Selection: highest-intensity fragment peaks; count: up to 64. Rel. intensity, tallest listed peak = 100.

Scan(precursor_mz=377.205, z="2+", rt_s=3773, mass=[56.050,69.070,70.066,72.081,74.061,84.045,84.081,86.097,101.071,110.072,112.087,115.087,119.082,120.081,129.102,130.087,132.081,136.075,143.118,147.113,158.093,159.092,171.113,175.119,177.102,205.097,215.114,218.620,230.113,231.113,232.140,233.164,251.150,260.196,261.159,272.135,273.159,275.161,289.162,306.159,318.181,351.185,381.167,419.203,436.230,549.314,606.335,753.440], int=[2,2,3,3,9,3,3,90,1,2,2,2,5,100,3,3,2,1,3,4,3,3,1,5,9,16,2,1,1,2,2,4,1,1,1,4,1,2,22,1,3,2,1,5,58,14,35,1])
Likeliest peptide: FGIFGGR
How sure: 99%
Alternative assignments: n/a
Elemental formula: C36H52N10O8; Calculated monoisotopic mass: 752.3970 Da; Intensity explained: 86%; Bonds covered: 6 of 6; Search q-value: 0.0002; Neutral mass: 752.395 Da
Peaks accounted for:
- imm. L/I, 86.097
- imm. R-NH3, 112.087
- imm. F, 120.081
- GI-CO internal, 143.118
- y1-NH3+, 158.093
- GI internal, 171.113
- y1+, 175.119
- a2+, 177.102
- b2+, 205.097
- y2-NH3+, 215.114
- y4++, 218.620
- y2+, 232.140
- IF-CO internal, 233.164
- IF internal, 261.159
- y3-NH3+, 272.135
- y5++, 275.161
- y3+, 289.162
- b3+, 318.181
- y4-NH3+, 419.203
- y4+, 436.230
- y5+, 549.314
- y6+, 606.335

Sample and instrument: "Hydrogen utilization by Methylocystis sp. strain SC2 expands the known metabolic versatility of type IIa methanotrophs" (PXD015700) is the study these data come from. The sample was taken from Methylocystis hydrogenophila. Sample details: strain: SC2; material: cells. Digestion of the proteins employed trypsin. Mass spectrometer used: Q Exactive.